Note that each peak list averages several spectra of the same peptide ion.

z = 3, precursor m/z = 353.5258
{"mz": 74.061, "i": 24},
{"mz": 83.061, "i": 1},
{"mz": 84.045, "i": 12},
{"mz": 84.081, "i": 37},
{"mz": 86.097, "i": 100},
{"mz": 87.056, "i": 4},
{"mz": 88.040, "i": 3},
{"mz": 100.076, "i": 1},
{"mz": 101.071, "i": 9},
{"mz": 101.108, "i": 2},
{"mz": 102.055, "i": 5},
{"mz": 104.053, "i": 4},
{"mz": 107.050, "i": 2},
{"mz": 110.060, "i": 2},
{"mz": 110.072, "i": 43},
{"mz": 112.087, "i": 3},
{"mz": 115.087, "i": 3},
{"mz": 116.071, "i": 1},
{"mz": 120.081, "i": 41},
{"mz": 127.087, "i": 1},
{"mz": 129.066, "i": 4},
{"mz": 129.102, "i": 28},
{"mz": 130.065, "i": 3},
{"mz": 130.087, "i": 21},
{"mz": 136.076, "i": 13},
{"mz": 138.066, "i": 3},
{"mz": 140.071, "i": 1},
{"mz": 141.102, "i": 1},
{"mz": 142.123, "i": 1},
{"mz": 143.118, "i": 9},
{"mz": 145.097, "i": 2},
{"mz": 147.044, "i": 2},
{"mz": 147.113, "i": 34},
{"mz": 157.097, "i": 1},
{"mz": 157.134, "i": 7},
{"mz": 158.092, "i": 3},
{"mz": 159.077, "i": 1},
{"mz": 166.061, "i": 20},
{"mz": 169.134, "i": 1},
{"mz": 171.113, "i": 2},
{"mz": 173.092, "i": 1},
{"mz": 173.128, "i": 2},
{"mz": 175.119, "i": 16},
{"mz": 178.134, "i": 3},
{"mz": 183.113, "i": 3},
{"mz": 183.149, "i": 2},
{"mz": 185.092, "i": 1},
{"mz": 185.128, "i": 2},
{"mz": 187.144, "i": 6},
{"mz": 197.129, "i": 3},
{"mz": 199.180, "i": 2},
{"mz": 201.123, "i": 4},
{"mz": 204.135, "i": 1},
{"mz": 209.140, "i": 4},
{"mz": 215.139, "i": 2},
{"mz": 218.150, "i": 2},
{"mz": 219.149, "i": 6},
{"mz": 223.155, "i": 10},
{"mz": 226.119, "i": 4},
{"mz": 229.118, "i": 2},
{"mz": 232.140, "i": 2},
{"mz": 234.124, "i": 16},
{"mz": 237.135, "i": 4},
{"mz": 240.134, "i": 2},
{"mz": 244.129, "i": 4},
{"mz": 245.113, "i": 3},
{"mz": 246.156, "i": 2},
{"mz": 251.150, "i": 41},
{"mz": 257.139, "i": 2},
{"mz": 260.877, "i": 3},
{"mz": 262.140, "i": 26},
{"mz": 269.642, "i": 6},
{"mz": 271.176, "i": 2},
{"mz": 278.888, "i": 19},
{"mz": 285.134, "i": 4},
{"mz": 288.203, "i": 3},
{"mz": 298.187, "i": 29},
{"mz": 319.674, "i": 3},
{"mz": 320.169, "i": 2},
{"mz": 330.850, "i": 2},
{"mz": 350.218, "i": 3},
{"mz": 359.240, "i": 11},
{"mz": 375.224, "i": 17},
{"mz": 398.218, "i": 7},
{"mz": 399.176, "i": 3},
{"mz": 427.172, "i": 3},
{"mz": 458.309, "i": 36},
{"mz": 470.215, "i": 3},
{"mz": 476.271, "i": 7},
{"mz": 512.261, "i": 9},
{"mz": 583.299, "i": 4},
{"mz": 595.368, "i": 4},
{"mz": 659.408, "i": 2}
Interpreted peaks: 86.097 is immonium L/I, 110.072 is immonium H, 251.150 is b_2, 120.081 is immonium F, 84.081 is immonium K-NH3, 147.113 is y_1, 129.102 is y_1-H2O, 262.140 is y_2, 74.061 is y_1^2, 130.087 is y_1-NH3, 375.224 is y_3, 223.155 is a_2, 512.261 is b_4, 398.218 is b_3, 476.271 is y_4, 187.144 is TL-CO internal, 201.123 is LD-CO internal, 285.134 is HF internal, 583.299 is b_5, 244.129 is y_2-H2O, 87.056 is immonium N, 88.040 is immonium D, 399.176 is HFN internal, 197.129 is TL-H2O internal, 245.113 is y_2-NH3, 470.215 is HFNA internal, 257.139 is HF-CO internal, 215.139 is TL internal, 101.108 is immonium K, 145.097 is AT-CO internal, 229.118 is LD internal, 173.092 is AT internal
Rank 1: IHFNATLDK 0.99
Mods: none
Backbone bonds with an ion: 7 of 8
From protein: UDP-glucose 6-dehydrogenase (ugd, P76373)
Residues: 59-67

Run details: Derived from Escherichia coli. The technique used to fragment the peptides was HCD.